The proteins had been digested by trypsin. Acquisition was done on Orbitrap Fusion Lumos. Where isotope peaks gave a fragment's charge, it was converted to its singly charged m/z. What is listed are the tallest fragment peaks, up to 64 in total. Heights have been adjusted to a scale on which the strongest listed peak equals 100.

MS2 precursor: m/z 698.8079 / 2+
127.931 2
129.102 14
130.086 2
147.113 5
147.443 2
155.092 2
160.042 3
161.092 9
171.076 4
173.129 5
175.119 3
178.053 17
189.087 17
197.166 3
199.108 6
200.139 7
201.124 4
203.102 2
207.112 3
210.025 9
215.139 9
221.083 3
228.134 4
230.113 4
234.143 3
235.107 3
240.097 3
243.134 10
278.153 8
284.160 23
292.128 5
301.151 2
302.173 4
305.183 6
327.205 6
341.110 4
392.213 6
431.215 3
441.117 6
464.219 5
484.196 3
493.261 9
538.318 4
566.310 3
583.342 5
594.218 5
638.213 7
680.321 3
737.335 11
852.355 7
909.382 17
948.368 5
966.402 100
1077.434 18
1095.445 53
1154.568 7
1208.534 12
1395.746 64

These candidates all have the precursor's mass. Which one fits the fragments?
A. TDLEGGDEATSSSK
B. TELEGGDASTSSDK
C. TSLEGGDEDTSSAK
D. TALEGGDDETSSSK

Select C (TSLEGGDEDTSSAK).

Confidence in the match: very strong
Ion assignments: y1 147.113 | y3 305.183 | y4 392.213 | y5 493.261 | y7 737.335 | y8 852.355 | y9 909.382 | y10 966.402 | y11 1095.445 | y12 1208.534 | b2 189.087 | b3 302.173 | b4 431.215 | y1-18 129.102 | y1-17 130.086 | y2-18 200.139 | y2-17 201.124 | y11-18 1077.434 | b2-18 171.076 | b3-18 284.160 | a2 161.092 | internal-LE-28 215.139 | internal-LE 243.134